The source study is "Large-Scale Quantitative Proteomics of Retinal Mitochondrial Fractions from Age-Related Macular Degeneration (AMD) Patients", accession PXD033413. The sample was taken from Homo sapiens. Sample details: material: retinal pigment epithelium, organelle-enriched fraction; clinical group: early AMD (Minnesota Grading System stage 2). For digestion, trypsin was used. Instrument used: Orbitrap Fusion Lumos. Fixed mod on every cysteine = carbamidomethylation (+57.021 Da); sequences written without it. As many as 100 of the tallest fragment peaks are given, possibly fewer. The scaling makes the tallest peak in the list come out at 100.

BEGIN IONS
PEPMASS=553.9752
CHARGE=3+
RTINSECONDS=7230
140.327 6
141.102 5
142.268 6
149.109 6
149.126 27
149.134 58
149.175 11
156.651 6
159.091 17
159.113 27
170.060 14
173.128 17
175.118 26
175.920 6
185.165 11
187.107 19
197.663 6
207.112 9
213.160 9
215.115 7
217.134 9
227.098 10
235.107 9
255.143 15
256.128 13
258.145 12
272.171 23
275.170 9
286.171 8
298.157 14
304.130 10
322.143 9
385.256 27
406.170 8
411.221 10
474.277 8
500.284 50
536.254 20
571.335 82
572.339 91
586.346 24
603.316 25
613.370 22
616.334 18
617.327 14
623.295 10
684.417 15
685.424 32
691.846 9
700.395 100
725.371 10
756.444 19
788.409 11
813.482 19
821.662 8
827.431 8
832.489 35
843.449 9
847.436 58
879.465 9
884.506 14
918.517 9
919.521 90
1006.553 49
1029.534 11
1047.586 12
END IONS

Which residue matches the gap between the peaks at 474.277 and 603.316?
gap=129.039; residue=glutamate (E); residue mass=129.043

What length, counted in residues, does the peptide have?
Residue count: 14.

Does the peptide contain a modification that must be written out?
No, none to report.

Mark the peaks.
175.12 (y1) | 255.14 (y2-17) | 272.17 (y2) | 385.26 (y3) | 474.28 (b4) | 500.28 (y4) | 603.32 (b5) | 613.37 (y5) | 700.40 (y6) | 813.48 (y7) | 847.44 (b7) | 1029.53 (b9-18)

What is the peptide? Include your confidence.
  KMTIEPFISLDLPR, 99%

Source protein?
Tyrosine-protein phosphatase non-receptor type 13 (PTPN13, Q12923), residues 545 to 558.

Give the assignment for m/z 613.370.
Ion y5 is the peak at m/z 613.370: the last 5 residues (LDLPR), charge 1+.

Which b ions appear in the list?
b4, b5 and b7.